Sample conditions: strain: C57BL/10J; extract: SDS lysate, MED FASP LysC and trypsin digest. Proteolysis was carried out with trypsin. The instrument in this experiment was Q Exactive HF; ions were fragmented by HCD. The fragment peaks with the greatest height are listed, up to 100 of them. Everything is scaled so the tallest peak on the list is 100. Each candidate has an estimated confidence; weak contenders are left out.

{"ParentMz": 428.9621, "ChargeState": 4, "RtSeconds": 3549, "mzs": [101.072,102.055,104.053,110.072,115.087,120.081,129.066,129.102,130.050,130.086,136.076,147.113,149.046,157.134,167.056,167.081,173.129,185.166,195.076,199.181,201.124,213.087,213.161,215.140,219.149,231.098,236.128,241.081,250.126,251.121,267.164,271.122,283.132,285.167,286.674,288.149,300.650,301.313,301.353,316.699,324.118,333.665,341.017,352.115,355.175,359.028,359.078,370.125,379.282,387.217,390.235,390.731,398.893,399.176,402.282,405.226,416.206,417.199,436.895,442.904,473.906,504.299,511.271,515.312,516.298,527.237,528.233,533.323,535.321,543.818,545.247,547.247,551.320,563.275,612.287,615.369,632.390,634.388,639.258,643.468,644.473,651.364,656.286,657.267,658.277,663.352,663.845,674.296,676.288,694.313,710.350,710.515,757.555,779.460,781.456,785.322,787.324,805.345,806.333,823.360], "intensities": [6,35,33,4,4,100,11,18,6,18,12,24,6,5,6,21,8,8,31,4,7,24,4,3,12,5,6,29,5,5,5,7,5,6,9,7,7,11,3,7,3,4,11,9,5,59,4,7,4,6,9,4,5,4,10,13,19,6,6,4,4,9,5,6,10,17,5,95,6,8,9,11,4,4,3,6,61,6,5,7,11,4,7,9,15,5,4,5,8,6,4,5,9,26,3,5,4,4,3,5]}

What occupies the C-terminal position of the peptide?
Lysine (K)

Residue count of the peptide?
It contains 13 residues.

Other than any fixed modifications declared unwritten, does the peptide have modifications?
No, nothing to report.

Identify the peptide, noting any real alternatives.
* EEEMRQMFVMRVK, high

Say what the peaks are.
101.072 (imm. Q) | 102.055 (a1) | 104.053 (imm. M) | 120.081 (imm. F) | 129.102 (y1-H2O) | 130.086 (y1-NH3) | 147.113 (y1) | 231.098 (a2) | 241.081 (b2-H2O) | 267.164 (y4++) | 285.167 (internal RQ) | 288.149 (internal MR) | 316.699 (y5++) | 370.125 (b3-H2O) | 387.217 (internal VMR) | 390.235 (y6++) | 398.893 (y9+++) | 402.282 (y3) | 416.206 (internal MRQ) | 511.271 (y8-NH3++) | 515.312 (y4-H2O) | 516.298 (y4-NH3) | 533.323 (y4) | 545.247 (internal EMRQ) | 547.247 (internal MRQM) | 563.275 (internal RQMF) | 615.369 (y5-NH3) | 632.390 (y5) | 656.286 (b10++) | 657.267 (b5-H2O) | 663.352 (y10++) | 779.460 (y6) | 785.322 (b6-H2O)

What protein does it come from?
Septin-11 (Septin11, Q8C1B7), residues 338 to 350.